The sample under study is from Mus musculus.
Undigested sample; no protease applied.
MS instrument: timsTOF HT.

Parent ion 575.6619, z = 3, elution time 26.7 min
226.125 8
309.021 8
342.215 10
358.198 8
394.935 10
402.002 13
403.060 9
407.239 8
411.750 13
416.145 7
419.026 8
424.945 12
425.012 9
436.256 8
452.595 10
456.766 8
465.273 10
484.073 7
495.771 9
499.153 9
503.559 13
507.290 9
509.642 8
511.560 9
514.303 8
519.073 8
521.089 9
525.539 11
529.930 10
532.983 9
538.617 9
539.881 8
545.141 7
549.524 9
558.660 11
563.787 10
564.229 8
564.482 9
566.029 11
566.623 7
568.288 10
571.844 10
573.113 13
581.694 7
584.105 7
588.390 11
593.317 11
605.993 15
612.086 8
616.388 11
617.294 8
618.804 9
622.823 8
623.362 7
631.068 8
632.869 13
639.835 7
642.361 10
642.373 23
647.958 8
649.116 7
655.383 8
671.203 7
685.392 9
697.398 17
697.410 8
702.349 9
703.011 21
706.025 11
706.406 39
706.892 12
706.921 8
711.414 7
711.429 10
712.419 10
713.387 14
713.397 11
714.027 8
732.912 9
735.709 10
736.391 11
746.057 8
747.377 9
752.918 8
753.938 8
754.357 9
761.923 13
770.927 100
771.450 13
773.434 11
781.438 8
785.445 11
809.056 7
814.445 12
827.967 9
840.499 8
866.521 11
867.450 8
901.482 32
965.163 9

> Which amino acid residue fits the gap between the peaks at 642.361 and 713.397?
It works out to 71.036, which fits alanine (A) (residue mass 71.037).

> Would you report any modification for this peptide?
Negative.

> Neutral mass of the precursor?
Taking the proton mass 1.00728 off the m/z and then multiplying by 3 gives 1723.964 Da.

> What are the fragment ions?
358.198 [y3]; 514.303 [y4]; 642.361 [y5]; 713.397 [y6]; 814.445 [y7]; 901.482 [y8]; 642.373 [y11²⁺]; 706.406 [y12²⁺]; 770.927 [y13²⁺]; 711.414 [b6]; 732.912 [b13²⁺]; 697.398 [y12-H2O²⁺]; 761.923 [y13-H2O²⁺]

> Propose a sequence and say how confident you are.
ALEQRILSTAQRPLE
How sure: near certain, 99%
Next best: n/a

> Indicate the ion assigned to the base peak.
m/z 770.927 is identified as y13²⁺, representing the last 13 residues (EQRILSTAQRPLE), charge 2+.